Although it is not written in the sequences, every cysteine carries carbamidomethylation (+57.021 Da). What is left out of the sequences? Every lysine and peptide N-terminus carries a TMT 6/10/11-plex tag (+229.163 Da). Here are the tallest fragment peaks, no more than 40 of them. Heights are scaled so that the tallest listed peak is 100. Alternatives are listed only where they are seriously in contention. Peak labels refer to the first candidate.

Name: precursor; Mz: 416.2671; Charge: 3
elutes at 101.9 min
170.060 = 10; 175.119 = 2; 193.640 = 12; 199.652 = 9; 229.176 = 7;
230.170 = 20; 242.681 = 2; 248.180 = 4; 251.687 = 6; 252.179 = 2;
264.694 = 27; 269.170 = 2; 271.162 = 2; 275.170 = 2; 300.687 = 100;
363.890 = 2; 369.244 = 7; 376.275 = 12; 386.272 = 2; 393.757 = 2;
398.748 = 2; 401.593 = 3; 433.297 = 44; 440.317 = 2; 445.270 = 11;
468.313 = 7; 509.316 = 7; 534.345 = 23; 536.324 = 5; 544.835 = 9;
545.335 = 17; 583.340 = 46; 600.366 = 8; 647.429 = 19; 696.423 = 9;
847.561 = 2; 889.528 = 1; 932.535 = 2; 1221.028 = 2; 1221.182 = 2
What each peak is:
376.275 → y1 +K
433.297 → y2 +G
534.345 → y3 +T
647.429 → y4 +L
386.272 → b1 +R
193.640 → b1++
600.366 → b3 +VD
300.687 → b3++
468.313 → b2-NH3
583.340 → b3-NH3
696.423 → b4-NH3
398.748 → b5-H2O++
230.170 → tag ion
Best candidate: RVDLTGK
Estimated confidence: highly likely
Modified residues: only the fixed ones | Formula: C49[13C]8H101N13[15N]2O15 | Calculated mass: 1245.7811 Da | Precursor mass error: -1.3 ppm | Intensity explained: 68% | Neutral mass: 1245.779 Da

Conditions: Species of origin: Homo sapiens. The sample: material: lung tissue; clinical group: never-smoker lung adenocarcinoma without EGFR or ALK alteration; extract: tryptic peptides, high-pH reversed-phase fraction, global proteome; fraction: 10. Proteolytic enzyme: trypsin. Tandem mass spectra were obtained on Q Exactive by means of HCD fragmentation.